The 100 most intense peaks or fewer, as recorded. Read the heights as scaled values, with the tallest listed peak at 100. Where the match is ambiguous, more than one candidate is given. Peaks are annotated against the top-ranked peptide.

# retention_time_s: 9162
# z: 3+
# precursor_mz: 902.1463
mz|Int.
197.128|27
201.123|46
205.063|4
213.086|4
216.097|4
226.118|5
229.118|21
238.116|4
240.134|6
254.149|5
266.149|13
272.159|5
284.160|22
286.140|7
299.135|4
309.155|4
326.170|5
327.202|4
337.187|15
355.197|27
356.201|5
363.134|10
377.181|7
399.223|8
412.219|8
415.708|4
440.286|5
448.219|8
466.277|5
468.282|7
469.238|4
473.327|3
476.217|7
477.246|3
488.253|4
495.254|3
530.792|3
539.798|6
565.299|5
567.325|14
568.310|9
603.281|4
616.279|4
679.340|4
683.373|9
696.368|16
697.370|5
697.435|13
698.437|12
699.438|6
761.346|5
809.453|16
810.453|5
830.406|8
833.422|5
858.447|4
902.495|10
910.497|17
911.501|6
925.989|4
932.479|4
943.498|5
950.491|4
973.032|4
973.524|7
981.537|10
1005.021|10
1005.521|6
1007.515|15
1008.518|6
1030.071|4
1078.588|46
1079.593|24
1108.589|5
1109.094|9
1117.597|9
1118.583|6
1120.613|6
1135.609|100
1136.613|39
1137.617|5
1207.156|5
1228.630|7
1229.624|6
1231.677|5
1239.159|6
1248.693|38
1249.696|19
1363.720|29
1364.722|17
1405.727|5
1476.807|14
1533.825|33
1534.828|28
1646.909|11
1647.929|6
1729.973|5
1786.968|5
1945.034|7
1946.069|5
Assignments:
ion	m/z
y3	466.277
y4	567.325
y5	696.368
y6	809.453
y7	910.497
y8	981.537
y9	1078.588
y9^2	539.798
y10	1135.609
y10^2	568.310
y11	1248.693
y12	1363.720
y13	1476.807
y14	1533.825
y15	1646.909
y17^2	925.989
y19^2	1005.021
b2	229.118
b3	326.170
b13	1228.630
y5-NH3	679.340
y9-H2O^2	530.792
y10-H2O	1117.597
y10-NH3	1118.583
y11-NH3	1231.677
y17-CH4SO	1786.968
y19-CH4SO	1945.034
b6-H2O	565.299
a2	201.123
int. PV	197.128
int. GM[+15.9949]	205.063
int. SAG	216.097
int. GPA	226.118
int. SAI-H2O	254.149
int. PVS-H2O	266.149
int. SAI	272.159
int. PVS	284.160
int. GLD	286.140
int. PVSA	355.197
int. SAGM[+15.9949]	363.134
int. IGLD	399.223
int. PVSAI	468.282
int. PVSA isotope	356.201
y5 isotope	697.370
y6 isotope	810.453
y7 isotope	911.501
y19^2 isotope	1005.521
y9 isotope	1079.593
y10 isotope	1136.613
y10 2nd isotope	1137.617
b13 isotope	1229.624
y11 isotope	1249.696
y12 isotope	1364.722
y14 isotope	1534.828
Rank 1: VEPVSAISAGM[+15.9949]IGLDIGPATIETYRK (99%)
Mods: oxidation on M11; Elemental formula: C119H198N30O39S; Theoretical neutral mass: 2703.4153 Da; Bonds covered: 17 of 25; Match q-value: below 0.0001; Protein: Phosphoglycerate kinase (pgk, Q8KAE1); Residues: 282-307; Taxon: Chlorobaculum tepidum; Observed mass: 2703.417 Da; Order taken from the database: V1-E2, V4-I7, S8-A9, G10-M11, Y24-K26

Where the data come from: Species of origin: Chlorobaculum tepidum TLS. Sample details: material: whole cell lysate; time: 40 hours post incubation. Protease for the digest: trypsin. The data were collected using HCD fragmentation.